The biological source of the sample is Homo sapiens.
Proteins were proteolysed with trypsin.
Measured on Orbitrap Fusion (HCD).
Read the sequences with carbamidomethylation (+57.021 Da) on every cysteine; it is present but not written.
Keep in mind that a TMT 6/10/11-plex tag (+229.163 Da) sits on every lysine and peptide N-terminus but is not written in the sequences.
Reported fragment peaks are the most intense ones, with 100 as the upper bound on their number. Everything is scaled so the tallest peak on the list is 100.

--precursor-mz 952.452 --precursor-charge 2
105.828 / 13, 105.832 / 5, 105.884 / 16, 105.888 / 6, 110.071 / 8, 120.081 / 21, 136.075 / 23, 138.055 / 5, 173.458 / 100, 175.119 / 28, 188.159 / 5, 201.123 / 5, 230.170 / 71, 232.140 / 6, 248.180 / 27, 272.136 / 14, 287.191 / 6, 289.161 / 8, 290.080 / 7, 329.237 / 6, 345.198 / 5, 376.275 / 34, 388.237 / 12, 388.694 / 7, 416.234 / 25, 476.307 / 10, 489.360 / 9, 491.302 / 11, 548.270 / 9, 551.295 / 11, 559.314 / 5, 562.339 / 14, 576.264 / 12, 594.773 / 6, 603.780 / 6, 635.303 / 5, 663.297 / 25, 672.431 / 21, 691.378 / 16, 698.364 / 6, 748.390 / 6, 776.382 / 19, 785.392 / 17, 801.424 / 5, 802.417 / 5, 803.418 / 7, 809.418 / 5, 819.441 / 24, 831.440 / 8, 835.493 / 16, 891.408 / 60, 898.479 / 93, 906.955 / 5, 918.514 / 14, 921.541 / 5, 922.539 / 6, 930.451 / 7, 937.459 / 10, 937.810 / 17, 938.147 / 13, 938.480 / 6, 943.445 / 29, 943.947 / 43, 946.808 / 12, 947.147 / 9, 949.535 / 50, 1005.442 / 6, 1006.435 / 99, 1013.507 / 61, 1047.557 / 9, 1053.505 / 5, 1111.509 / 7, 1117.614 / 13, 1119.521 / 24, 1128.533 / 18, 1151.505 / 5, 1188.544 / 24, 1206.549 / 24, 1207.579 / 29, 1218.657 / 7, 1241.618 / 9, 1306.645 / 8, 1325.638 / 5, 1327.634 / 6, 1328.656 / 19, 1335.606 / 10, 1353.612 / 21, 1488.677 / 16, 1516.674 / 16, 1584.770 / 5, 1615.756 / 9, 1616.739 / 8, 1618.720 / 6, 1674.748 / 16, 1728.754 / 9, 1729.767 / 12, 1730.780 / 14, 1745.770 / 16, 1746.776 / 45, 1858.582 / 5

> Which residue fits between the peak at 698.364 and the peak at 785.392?
Subtraction gives 87.028, which matches the residue mass of serine (S) (87.032).

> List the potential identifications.
GECSIDDLSFYVNR [99%]

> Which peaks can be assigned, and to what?
  175.12 y1 +R
  289.16 y2 +N
  551.30 y4 +YV
  698.36 y5 +F
  785.39 y6 +S
  898.48 y7 +L
  1013.51 y8 +D
  1128.53 y9 +D
  1241.62 y10 +I
  1328.66 y11 +S
  1488.68 y12 +C
  287.19 b1 +G
  416.23 b2 +E
  576.26 b3 +C
  663.30 b4 +S
  776.38 b5 +I
  891.41 b6 +D
  1006.44 b7 +D
  1119.52 b8 +L
  1206.55 b9 +S
  1353.61 b10 +F
  1516.67 b11 +Y
  1615.76 b12 +V
  272.14 y2-NH3
  1111.51 y9-NH3
  1188.54 b9-H2O
  1335.61 b10-H2O
  548.27 a3
  635.30 a4
  748.39 a5
  943.45 precursor-H2O^2+
  943.95 precursor-NH3^2+
  201.12 int. SI
  290.08 int. EC
  120.08 imm. F
  136.08 imm. Y
  230.17 cleaved tag